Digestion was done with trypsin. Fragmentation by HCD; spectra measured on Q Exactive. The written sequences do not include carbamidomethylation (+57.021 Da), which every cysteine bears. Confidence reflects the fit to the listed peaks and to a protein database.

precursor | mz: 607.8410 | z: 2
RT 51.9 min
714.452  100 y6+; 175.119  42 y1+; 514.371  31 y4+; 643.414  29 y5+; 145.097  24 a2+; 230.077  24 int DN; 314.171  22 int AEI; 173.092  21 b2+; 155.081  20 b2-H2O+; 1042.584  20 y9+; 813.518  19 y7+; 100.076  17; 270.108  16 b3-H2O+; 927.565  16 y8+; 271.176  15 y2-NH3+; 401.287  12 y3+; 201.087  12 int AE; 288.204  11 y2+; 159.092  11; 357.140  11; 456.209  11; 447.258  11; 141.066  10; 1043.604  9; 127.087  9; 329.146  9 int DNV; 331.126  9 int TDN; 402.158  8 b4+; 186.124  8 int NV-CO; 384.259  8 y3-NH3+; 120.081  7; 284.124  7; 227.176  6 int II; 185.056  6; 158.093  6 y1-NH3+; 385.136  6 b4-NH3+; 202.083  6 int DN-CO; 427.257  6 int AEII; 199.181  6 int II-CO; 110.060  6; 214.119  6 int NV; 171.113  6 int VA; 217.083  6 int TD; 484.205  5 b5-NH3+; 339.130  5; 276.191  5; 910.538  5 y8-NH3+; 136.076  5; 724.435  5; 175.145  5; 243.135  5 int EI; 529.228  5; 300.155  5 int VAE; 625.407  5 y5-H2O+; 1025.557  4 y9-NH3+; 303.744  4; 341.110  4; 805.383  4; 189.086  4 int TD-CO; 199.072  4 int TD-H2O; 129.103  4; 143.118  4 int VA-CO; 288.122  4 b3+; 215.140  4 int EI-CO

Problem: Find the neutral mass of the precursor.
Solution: The expression (m/z − 1.00728) × 2 evaluates to 1213.667 Da.

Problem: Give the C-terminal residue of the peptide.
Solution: Residue: arginine (R).

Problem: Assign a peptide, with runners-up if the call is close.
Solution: ATDNVAEIILR (confident, 99%)

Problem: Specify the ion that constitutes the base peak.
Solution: Ion y6+ is the peak at m/z 714.452: the last 6 residues (AEIILR), charge 1+.

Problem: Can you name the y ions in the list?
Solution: y1, y2, y3, y4, y5, y6, y7, y8 and y9.

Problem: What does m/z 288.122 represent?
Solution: m/z: 288.122 | Ion: b3+ | Description: the first 3 residues (ATD), charge 1+

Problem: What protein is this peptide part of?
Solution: RE20510p (tmn, Q8I0D4), residues 527 to 537 (not unique: other genes encoding it, 1).